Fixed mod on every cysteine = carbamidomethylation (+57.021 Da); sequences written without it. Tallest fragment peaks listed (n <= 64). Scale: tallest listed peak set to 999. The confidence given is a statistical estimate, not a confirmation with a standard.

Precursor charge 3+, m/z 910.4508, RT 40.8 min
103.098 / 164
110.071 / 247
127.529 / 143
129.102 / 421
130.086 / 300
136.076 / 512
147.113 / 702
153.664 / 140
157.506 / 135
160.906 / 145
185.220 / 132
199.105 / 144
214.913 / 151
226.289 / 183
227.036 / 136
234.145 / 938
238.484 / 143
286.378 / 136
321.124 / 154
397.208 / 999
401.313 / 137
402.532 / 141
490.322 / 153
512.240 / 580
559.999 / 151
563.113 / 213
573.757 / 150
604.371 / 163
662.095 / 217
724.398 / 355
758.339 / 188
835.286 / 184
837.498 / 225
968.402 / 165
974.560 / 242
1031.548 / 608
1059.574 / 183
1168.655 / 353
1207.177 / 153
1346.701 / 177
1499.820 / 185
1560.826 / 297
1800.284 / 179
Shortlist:
  DRFN(+0.98)HFSLTLNTNHGHILVDYSK (confidence 0.35)
  DRFNHFSLTLN(+0.98)TNHGHILVDYSK (confidence 0.25)
  DRFNHFSLTLNTN(+0.98)HGHILVDYSK (confidence 0.25)
  none of these (confidence 0.15)
Annotated peaks (first sequence): imm. H (110.07), y1-H2O (129.10), y1-NH3 (130.09), imm. Y (136.08), y1 (147.11), y3²⁺ (199.11), y2 (234.15), y3 (397.21), y4 (512.24), y6 (724.40), y9 (1031.55)

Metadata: This one is from Homo sapiens. Proteins were digested with trypsin. Dissociation method: HCD.